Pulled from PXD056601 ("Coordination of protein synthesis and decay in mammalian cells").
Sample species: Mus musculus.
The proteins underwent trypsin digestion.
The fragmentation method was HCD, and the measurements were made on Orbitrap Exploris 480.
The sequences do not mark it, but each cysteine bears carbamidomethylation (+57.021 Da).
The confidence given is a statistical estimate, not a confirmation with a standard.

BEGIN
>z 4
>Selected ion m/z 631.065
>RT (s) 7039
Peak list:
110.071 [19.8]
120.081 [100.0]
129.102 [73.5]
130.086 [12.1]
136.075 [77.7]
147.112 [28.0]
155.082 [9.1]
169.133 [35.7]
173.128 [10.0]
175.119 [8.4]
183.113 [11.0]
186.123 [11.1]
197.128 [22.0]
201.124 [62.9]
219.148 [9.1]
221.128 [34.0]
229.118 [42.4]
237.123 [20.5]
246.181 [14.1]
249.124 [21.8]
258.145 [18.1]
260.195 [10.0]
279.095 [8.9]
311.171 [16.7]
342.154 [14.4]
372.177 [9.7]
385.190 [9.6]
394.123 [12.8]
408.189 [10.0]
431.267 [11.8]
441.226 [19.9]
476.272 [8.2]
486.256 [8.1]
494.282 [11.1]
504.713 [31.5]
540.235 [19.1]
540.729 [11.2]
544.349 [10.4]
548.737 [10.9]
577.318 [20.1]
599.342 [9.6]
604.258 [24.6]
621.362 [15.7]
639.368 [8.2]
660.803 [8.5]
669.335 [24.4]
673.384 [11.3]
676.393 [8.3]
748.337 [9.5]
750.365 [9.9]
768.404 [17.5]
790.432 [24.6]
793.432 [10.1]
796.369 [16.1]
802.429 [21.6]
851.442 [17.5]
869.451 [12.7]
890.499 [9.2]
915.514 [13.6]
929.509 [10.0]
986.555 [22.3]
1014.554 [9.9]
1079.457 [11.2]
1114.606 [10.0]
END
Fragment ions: 147.112 -> y1, 431.267 -> y4, 544.349 -> y5, 673.384 -> y6, 802.429 -> y7, 915.514 -> y8, 986.555 -> y9, 1114.606 -> y10, 748.337 -> b7, 504.713 -> b9^2, 1079.457 -> b10, 540.235 -> b10^2, 604.258 -> b11^2, 660.803 -> b12^2, 129.102 -> y1-18, 130.086 -> y1-17, 258.145 -> y2-17, 372.177 -> internal LEE, 110.071 -> imm H
ID: VHAHSSEMEAQLSQALEELGVQK, probability 99%
Modifications: none
Calculated monoisotopic mass: 2520.2279 Da
Share of listed intensity explained: 30%
Bond coverage: 13 of 22
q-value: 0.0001
From protein: Mitotic spindle assembly checkpoint protein MAD1 (Mad1l1, Q9WTX8)
Species: Mus musculus
Probably co-isolated: VETGVLKPGMVVTFAPVNVTTEVK/4 at m/z 629.60, with 229.118 -> b2, 246.181 -> y2, 476.272 -> y4, 486.256 -> b5, 577.318 -> y5, 599.342 -> b6, 790.432 -> y7